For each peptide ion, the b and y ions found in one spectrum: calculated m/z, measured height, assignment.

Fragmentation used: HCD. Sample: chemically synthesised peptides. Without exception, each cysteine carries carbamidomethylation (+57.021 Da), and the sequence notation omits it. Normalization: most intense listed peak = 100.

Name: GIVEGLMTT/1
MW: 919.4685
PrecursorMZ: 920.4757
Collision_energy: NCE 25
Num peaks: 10
221.113 9 y2
270.181 11 b3
399.224 28 b4
456.245 34 b5
522.259 11 y5
569.329 100 b6
651.302 22 y6
700.370 82 b7
750.370 16 y7
801.417 61 b8

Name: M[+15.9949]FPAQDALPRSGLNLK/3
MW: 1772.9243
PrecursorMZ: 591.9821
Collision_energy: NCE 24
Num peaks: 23
147.113 1 y1
260.197 1 y2
295.111 17 b2
374.240 1 y3
392.164 1 b3
442.769 1 y8++
463.201 1 b4
499.311 1 y9++
534.830 4 y10++
572.284 1 b10++
591.260 1 b5
631.377 1 y6
656.373 4 y12++
691.891 4 y13++
706.286 1 b6
740.418 100 y14++
757.875 1 b14++
777.324 1 b7
813.952 3 y15++
884.531 1 y8
997.615 1 y9
1068.652 1 y10
1183.679 1 y11

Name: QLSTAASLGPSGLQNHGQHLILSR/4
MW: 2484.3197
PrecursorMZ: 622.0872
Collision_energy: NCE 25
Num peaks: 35
175.119 1 y1
242.150 13 b2
329.182 4 b3
369.735 1 y6++
375.235 2 y3
392.220 1 y10+++
430.230 1 b4
462.275 3 y8++
488.319 4 y4
491.608 2 y13+++
501.267 3 b5
530.804 2 y9++
552.969 84 y15+++
571.976 96 y16+++
572.304 100 b6
587.826 5 y10++
601.403 2 y5
609.671 30 y17+++
638.682 35 y18+++
651.855 7 y11++
659.336 12 b7
662.361 35 y19+++
686.040 16 y20+++
708.397 8 y12++
719.722 4 y21+++
736.908 18 y13++
748.733 12 y22+++
780.424 13 y14++
828.950 87 y15++
829.441 75 b9
857.461 77 y16++
914.003 8 y17++
957.519 9 y18++
993.037 3 y19++
1028.556 3 y20++

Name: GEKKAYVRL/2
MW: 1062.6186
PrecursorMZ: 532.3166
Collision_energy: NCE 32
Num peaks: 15
187.071 5 b2
288.203 3 y2
315.166 3 b3
375.237 5 y6++
387.271 4 y3
439.285 37 y7++
443.261 5 b4
466.769 5 b8++
503.806 1 y8++
514.298 6 b5
550.335 25 y4
621.372 100 y5
677.362 2 b6
749.467 83 y6
877.562 15 y7

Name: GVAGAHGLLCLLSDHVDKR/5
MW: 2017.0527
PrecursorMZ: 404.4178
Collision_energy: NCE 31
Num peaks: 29
157.097 15 b2
175.119 23 y1
228.134 2 b3
247.130 1 b6++
259.158 1 y4++
303.214 100 y2
327.688 33 y5++
332.182 2 b8++
385.201 10 y6++
388.724 2 b9++
418.241 16 y3
428.717 46 y7++
485.259 26 y8++
490.270 2 y12+++
493.252 2 b6
509.277 1 y13+++
517.309 17 y4
541.801 8 y9++
550.273 3 b7
621.817 3 y10++
654.368 14 y5
663.357 12 b8
678.359 2 y11++
769.395 5 y6
776.441 11 b9
856.427 14 y7
858.430 1 b17++
936.472 3 b10
969.511 3 y8

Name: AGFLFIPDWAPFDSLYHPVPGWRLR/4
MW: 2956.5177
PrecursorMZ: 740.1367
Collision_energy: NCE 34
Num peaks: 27
129.066 2 b2
175.119 10 y1
276.134 30 b3
288.203 2 y2
389.218 17 b4
392.732 4 y6++
490.793 10 y8++
536.287 23 b5
559.323 6 y9++
613.993 13 y15+++
637.672 2 y16+++
640.854 4 y10++
649.371 5 b6
697.396 5 y11++
740.912 46 y12++
746.424 2 b7
770.392 8 y19+++
784.458 8 y6
798.426 8 y13++
871.960 6 y14++
920.486 100 y15++
956.005 24 y16++
980.579 8 y8
1049.045 20 y17++
1106.558 11 y18++
1117.638 2 y9
1155.084 7 y19++

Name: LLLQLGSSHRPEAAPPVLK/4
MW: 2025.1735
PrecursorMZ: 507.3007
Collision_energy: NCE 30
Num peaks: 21
147.113 13 y1
227.175 34 b2
260.197 7 y2
277.189 1 y5++
340.259 1 b3
456.318 2 y4
461.274 4 y9++
482.600 6 y14+++
520.295 12 y15+++
553.371 4 y5
562.981 14 y16+++
589.669 6 b17+++
600.676 100 y17+++
607.854 6 y11++
638.370 36 y18+++
651.370 8 y12++
694.886 6 y13++
723.397 38 y14++
737.412 3 b14++
779.939 52 y15++
843.968 8 y16++

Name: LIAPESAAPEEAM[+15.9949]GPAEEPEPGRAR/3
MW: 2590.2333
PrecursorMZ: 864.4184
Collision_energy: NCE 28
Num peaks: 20
175.119 2 y1
227.175 66 b2
278.669 5 y5++
298.213 22 b3
391.717 4 y7++
556.331 7 y5
611.340 2 b6
633.315 2 y12++
706.833 2 y13++
742.352 6 y14++
782.427 5 y7
806.873 4 y15++
871.394 3 y16++
919.921 100 y17++
955.439 37 y18++
990.958 19 y19++
1034.474 51 y20++
1098.995 18 y21++
1147.521 80 y22++
1183.040 45 y23++